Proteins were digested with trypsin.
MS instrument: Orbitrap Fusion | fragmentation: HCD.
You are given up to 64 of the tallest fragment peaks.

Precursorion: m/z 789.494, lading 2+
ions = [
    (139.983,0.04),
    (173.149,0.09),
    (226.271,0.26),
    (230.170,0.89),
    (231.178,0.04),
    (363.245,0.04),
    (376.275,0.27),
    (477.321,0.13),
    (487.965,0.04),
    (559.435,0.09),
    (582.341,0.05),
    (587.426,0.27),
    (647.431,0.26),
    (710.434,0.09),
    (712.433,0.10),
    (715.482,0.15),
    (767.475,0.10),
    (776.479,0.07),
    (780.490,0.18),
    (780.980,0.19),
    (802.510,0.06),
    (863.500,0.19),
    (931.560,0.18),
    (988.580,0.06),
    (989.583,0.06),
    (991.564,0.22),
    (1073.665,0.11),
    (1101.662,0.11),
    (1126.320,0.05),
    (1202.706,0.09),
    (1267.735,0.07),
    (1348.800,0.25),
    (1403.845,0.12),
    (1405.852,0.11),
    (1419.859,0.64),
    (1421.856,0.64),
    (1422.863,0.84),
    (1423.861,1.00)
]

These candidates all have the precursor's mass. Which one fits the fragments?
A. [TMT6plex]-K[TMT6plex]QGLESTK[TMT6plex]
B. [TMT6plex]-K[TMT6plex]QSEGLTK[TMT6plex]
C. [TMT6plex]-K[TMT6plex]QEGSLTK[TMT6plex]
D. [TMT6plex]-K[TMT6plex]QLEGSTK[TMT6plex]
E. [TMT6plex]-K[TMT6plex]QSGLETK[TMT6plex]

Answer: B
The b and y ion matches total 8 for A, 13 for B, 9 for C, 8 for D and 10 for E.

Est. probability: 99%
Fragment annotation:
230.170: tag ion
376.275: y1
477.321: y2
559.435: a1
587.426: b1
647.431: y4
715.482: b2
776.479: y5
780.490: precursor-H2O++
780.980: precursor-NH3++
802.510: b3
863.500: y6
931.560: b4
988.580: b5
989.583: b5 isotope
991.564: y7
1073.665: a6
1101.662: b6
1202.706: b7